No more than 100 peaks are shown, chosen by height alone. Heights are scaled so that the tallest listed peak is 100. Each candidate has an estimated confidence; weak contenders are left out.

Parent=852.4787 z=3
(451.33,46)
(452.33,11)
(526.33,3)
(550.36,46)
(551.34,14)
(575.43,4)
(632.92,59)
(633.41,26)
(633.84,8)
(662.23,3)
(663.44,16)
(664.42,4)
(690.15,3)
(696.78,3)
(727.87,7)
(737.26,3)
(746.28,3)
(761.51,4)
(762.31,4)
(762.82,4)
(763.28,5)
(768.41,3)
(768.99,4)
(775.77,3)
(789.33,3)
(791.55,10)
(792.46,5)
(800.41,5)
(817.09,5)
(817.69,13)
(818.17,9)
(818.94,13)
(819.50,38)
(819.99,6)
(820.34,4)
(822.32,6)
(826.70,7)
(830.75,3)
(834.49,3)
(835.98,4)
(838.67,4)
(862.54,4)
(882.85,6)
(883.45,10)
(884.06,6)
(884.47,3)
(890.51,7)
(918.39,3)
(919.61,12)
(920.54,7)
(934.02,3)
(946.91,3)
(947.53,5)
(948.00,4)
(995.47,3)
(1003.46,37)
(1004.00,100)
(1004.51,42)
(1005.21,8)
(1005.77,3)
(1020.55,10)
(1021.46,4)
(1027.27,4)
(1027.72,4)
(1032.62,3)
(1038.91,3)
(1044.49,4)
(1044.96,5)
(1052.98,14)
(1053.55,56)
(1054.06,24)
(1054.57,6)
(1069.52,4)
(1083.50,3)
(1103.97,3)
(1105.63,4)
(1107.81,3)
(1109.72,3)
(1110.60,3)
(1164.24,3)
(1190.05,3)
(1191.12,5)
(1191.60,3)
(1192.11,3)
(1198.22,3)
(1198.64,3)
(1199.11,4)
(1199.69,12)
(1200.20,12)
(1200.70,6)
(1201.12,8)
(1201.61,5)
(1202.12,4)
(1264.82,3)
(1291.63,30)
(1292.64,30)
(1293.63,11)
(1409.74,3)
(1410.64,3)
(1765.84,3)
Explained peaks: y5 633.41, y7 +VG 789.33, y8 +E 918.39, y11 +PYL 1291.63, y14++ +EVD 817.69, y16++ +K[TMTpro]A 1069.52, b6 1264.82, b6++ 632.92, b9++ +PYL 819.50, b10++ +E 884.06, b16++ 1191.12, b4-H2O 1032.62
Proposed peptides:
* [TMTpro]-IK[TMTpro]AEVDPYLEVGEITDR: 0.99
Precursor error: +0.1 ppm
Bonds covered: 7 of 16
Protein match: UbiD family decarboxylase associated with menaquinone via futalosine (KY5_4600, A0A291QDH7)
Protein's organism: Streptomyces formicae
Precursor neutral mass: 2554.414 Da
Order taken from the database: K2-A3, E4-D6, P7-L9, V11-G12, E13-D16

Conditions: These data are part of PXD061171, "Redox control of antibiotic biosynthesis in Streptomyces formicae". This sample is of Streptomyces formicae origin. The sample: material: whole-cell biomass; medium: SFM agar; time: 5 days growth. The peptides come from proteins digested with trypsin. MS instrument: Orbitrap Eclipse | fragmentation: CID. Fragment tolerance: 0.5 m/z.